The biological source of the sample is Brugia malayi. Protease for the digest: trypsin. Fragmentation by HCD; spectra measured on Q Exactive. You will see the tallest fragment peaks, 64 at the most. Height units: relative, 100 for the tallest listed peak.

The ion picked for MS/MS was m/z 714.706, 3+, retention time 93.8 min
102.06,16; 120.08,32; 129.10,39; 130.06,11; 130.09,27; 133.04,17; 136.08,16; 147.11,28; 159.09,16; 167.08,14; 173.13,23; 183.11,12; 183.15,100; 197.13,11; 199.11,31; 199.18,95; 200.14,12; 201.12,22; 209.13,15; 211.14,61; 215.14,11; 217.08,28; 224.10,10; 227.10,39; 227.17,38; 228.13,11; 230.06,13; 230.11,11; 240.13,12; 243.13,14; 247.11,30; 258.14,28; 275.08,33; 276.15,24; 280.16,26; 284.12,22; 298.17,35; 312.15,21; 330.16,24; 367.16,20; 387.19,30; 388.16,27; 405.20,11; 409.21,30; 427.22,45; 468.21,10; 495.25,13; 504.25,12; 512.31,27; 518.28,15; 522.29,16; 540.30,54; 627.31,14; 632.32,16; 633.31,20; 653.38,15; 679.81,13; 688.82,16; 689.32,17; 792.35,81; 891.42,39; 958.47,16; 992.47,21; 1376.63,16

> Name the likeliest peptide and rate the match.
ILPLSELPEGTTVC[Carbamidomethyl]NLEEK - 0.99

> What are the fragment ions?
102.06 = imm(E); 129.10 = y1-H2O; 130.09 = y1-NH3; 133.04 = imm(C(cam)); 147.11 = y1; 199.18 = a2; 227.17 = b2; 258.14 = y2-H2O; 276.15 = y2; 280.16 = int(PLS-H2O); 284.12 = int(PEG); 298.17 = int(PLS); 312.15 = int(LSE-H2O); 330.16 = int(LSE); 387.19 = y3-H2O; 388.16 = y6-NH3++; 405.20 = y3; 427.22 = int(PLSE); 518.28 = y4; 540.30 = int(PLSEL); 632.32 = y5; 653.38 = b6; 679.81 = y12-H2O++; 688.82 = y12++; 689.32 = y12++ iso1; 792.35 = y6; 891.42 = y7; 958.47 = y17++; 992.47 = y8; 1376.63 = y12